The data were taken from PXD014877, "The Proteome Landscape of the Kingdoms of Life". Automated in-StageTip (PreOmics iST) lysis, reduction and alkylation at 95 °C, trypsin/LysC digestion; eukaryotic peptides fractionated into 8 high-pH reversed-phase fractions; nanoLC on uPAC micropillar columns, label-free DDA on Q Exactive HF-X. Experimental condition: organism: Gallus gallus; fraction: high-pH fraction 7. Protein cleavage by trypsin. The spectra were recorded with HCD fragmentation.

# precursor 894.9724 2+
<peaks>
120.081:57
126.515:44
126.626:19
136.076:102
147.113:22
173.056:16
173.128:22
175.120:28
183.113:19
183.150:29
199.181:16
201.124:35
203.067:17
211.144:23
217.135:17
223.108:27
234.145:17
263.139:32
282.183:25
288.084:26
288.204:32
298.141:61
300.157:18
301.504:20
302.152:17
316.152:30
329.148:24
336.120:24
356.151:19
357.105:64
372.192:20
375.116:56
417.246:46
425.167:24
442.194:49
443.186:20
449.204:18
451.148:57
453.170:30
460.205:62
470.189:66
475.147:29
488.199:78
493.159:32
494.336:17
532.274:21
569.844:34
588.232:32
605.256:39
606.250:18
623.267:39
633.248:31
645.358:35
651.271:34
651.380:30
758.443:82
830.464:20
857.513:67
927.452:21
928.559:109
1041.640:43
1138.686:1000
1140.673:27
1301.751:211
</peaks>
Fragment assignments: 175.120 is y(1), 288.204 is y(2), 417.246 is y(3), 532.274 is y(4), 645.358 is y(5), 758.443 is y(6), 857.513 is y(7), 928.559 is y(8), 1041.640 is y(9), 1138.686 is y(10), 569.844 is y(10)^2, 1301.751 is y(11), 651.380 is y(11)^2, 173.056 is b(2), 288.084 is b(3), 375.116 is b(4), 488.199 is b(5), 357.105 is b(4)-18, 470.189 is b(5)-18, 633.248 is b(6)-18, 460.205 is a(5), 173.128 is int SL-28, 183.113 is int SL-18, 183.150 is int PI-28, 201.124 is int SL, 203.067 is int DS, 211.144 is int PI, 282.183 is int PIA, 298.141 is int DSL-18, 316.152 is int DSL, 494.336 is int PIAVL, 136.076 is imm. Y
Sequence: GDDSLYPIAVLIDELR - 99%
Modifications: none; Mass error: -0.2 ppm; Neutral mass: 1787.930 Da; Specificity: one end was not made by the enzyme